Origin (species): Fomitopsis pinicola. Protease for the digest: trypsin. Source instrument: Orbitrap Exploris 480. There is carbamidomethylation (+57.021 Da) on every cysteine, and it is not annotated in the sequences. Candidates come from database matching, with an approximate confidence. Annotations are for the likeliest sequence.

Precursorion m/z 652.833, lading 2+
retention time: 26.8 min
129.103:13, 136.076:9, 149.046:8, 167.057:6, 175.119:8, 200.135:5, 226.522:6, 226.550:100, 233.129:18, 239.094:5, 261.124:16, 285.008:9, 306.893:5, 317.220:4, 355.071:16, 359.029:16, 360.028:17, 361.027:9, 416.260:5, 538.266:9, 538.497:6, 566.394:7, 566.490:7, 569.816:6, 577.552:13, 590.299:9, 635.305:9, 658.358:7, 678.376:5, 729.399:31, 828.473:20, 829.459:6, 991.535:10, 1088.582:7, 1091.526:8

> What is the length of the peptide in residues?
Length: 12 residues.

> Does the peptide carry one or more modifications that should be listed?
No modification to report.

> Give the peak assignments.
immonium Y 136.076, y1 175.119, y4 416.260, y6 658.358, y7 729.399, y8 828.473, y9 991.535, y10 1088.582

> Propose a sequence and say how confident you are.
TDPYVANQAVAR
Match confidence: very high

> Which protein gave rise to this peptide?
PH domain-containing protein (DAEQUDRAFT_676048, A0A165MMF8, Daedalea quercina), residues 193 to 204 (not unique: other genes encoding it, 1).

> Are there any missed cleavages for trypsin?
No, none.